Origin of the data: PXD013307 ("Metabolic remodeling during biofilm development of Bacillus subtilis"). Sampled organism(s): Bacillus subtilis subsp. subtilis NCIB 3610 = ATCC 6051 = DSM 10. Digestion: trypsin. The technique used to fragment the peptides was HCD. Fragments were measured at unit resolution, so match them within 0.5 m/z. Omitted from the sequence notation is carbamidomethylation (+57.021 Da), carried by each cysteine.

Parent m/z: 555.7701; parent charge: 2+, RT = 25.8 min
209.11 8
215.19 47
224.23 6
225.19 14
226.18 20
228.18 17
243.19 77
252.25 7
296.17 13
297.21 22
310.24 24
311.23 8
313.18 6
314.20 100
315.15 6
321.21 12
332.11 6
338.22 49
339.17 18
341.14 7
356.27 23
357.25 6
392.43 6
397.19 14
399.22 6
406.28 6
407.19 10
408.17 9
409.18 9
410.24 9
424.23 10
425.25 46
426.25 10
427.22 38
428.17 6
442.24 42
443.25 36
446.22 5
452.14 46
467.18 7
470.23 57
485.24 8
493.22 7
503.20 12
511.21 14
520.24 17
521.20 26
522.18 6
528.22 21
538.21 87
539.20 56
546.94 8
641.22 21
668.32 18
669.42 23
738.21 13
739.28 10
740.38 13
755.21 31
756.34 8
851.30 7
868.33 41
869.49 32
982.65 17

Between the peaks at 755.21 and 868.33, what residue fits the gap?
The gap is 113.12, which matches leucine or isoleucine (L/I), residue mass 113.08.

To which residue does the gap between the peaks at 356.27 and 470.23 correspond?
The observed gap, 113.96, agrees with the residue mass of asparagine (N), 114.04.

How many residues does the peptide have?
It contains 9 residues.

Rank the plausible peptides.
EILNSEDYK (confidence 99%)

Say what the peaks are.
243.19 b2 | 470.23 b4 | 338.22 b3-H2O | 215.19 a2 | 425.25 y3 | 868.33 y7 | 755.21 y6 | 310.24 y2 | 669.42 b6-NH3 | 356.27 b3 | 641.22 y5 | 668.32 b6-H2O | 225.19 b2-H2O | 738.21 y6-NH3 | 321.21 y5²⁺ | 426.25 y3 iso1 | 407.19 y3-H2O | 546.94 p-H2O²⁺ | 756.34 y6 iso1 | 851.30 y7-NH3 | 357.25 b3 iso1

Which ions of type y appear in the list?
y2, y3, y5, y6 and y7.

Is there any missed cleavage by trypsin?
No missed sites.